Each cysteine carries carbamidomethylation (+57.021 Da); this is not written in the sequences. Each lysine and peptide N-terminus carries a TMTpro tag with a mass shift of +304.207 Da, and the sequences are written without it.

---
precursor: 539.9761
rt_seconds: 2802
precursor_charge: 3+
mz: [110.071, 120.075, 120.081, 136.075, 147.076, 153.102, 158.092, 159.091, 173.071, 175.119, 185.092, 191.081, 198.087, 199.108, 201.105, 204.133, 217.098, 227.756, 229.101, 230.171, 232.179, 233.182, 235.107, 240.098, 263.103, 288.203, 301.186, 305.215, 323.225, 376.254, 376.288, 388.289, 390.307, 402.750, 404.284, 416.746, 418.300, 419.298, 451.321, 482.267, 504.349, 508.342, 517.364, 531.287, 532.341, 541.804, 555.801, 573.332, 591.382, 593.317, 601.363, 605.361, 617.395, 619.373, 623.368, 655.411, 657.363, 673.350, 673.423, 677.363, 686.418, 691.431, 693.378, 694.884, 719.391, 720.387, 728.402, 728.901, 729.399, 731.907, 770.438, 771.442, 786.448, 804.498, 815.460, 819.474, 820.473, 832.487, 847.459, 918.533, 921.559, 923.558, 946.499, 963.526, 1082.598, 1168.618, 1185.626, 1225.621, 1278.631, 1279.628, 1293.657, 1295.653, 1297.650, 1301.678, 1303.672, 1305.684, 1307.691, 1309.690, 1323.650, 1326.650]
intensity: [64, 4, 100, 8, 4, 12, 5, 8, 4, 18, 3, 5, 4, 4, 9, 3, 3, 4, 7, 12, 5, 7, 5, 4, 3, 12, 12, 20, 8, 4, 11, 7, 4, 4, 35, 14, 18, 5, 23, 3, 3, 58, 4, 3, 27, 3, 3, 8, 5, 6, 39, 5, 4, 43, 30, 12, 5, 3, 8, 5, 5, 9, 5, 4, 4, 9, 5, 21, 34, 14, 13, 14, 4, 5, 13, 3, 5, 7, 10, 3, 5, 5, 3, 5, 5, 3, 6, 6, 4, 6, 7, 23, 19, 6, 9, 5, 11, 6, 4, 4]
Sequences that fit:
1) RELEMFGK (0.80)
Peak annotations: 120.08 is immonium F; 305.22 is intact tag; 416.75 is b4++; 451.32 is y1+; 482.27 is b5++; 508.34 is y2+; 555.80 is b6++; 573.33 is b2-NH3+; 655.41 is y3+; 686.42 is b3-NH3+; 786.45 is y4+; 815.46 is b4-NH3+; 832.49 is b4+; 946.50 is b5-NH3+; 963.53 is b5+

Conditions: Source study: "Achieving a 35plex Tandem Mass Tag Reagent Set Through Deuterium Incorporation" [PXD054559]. The sample material stems from Homo sapiens. Experimental condition: material: cells. Protein cleavage by trypsin. The technique used to fragment the peptides was HCD.